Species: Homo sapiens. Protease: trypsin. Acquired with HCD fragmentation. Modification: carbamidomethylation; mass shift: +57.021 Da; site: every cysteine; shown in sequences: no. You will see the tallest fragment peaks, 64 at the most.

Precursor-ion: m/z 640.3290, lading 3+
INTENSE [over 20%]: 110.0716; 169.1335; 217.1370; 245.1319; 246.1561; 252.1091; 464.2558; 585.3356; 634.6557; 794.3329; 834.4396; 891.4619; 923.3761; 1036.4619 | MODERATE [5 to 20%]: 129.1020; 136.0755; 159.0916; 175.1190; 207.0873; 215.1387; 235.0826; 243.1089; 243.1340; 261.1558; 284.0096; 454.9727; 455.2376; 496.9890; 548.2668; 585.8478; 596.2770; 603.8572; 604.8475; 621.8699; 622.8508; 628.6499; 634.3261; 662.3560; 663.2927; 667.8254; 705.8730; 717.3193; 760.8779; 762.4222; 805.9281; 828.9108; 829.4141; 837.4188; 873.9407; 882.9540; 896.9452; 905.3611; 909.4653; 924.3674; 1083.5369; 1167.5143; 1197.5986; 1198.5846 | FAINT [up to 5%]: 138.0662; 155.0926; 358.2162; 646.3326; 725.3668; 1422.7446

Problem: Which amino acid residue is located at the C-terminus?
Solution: Arginine, written R.

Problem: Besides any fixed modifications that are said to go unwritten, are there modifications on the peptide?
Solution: No modification to report.

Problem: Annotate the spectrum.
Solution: 175.1190: y(1); 246.1561: y(2); 585.3356: y(5); 464.2558: y(8)++; 662.3560: y(12)++; 705.8730: y(13)++; 805.9281: y(15)++; 834.4396: y(16)++; 891.4619: y(17)++; 252.1091: b(2); 596.2770: b(6); 667.8254: b(13)++; 837.4188: b(16)++; 882.9540: y(17)-NH3++; 235.0826: b(2)-NH3; 828.9108: b(16)-NH3++; 634.3261: parent-H2O+++; 634.6557: parent-NH3+++; 215.1387: int(LE-CO); 243.1340: int(LE); 110.0716: H immonium; 829.4141: b(16)-NH3++ M+1

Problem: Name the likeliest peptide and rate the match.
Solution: HNGSLSPGLEARDPLEAR (0.99)